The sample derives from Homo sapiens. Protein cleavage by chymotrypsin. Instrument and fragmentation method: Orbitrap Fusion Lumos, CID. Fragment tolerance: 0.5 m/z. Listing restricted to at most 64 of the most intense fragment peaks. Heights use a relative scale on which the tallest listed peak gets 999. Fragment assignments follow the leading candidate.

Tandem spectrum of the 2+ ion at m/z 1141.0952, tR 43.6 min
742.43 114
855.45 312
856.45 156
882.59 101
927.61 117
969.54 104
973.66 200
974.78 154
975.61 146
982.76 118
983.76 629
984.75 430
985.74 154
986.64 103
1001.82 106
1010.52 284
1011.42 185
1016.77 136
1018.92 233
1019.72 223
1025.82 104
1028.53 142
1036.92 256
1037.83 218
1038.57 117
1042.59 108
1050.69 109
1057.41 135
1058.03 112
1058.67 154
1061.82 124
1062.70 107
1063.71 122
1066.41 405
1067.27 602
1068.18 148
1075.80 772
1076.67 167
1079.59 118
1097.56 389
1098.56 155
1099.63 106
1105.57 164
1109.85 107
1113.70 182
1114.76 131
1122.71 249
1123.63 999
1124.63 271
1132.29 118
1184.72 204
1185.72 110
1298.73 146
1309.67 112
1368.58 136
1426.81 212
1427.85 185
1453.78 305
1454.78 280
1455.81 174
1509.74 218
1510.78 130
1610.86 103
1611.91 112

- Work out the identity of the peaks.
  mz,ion
1075.80,b20++
983.76,b18++
1097.56,b10
855.45,b8
1509.74,b14
1426.81,y13
1184.72,y11
1427.85,y13 iso1
856.45,b8 iso1
1098.56,b10 iso1
1298.73,y12
1510.78,b14 iso1
1079.59,b10-H2O
1132.29,parent-H2O++
742.43,b7
1309.67,b12
1185.72,y11 iso1
1610.86,b15 or y15

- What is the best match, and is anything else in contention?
  - SPEDLEAIKNPDSITNQIALL, 99%

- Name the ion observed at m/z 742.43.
  The identity of the m/z 742.43 peak is b7: the first 7 residues (SPEDLEA), charge 1+.

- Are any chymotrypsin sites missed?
  Missed after L5 and L20; count 2.

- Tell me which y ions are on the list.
  y11, y12 and y13.

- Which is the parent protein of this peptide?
  Structural maintenance of chromosomes protein 4 (SMC4, Q9NTJ3), residues 1059 to 1079.